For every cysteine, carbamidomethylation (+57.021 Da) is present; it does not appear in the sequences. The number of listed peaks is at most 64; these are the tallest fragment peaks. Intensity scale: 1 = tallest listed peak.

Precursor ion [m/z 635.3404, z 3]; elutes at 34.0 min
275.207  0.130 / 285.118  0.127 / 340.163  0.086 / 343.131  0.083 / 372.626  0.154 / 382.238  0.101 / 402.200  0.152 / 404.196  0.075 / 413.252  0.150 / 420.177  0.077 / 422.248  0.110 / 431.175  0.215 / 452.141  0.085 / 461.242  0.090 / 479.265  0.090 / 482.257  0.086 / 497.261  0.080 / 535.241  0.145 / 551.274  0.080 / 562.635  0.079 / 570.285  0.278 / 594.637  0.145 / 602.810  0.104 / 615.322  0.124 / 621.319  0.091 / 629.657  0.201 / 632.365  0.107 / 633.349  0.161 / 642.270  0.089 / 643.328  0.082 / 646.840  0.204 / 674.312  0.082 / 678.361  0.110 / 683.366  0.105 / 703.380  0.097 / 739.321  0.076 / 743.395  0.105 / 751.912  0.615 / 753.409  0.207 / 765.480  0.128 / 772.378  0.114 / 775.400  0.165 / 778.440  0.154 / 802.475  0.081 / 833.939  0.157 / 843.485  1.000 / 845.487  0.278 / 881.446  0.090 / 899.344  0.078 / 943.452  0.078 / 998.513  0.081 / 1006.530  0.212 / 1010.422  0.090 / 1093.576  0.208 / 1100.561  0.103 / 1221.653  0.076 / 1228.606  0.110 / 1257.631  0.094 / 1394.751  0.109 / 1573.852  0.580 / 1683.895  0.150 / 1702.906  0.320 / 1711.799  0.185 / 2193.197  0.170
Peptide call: TTQAPIAQSYPLTEQKK 99%
Modified residues: none
Elemental formula: C84H138N22O28
Monoisotopic mass: 1903.0051 Da
Intensity explained: 46%
Bond coverage: 10 of 16
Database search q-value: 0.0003
Peaks accounted for: y7 (843.485), y13^2 (751.912), y14 (1573.852), y8 (1006.530), y9 (1093.576), y11^2 (646.840), parent-NH3^3 (629.657), y5 (633.349), y14-H2O^2 (778.440), b4 (402.200), y15-H2O (1683.895), y7-H2O^2 (413.252), y2 (275.207), y7^2 (422.248), y13-NH3^2 (743.395), b7 (683.366), y10-NH3^2 (602.810), y12^2 (703.380), b9-NH3 (881.446), y10 (1221.653)

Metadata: The protease here was trypsin. Spectra from timsTOF Pro.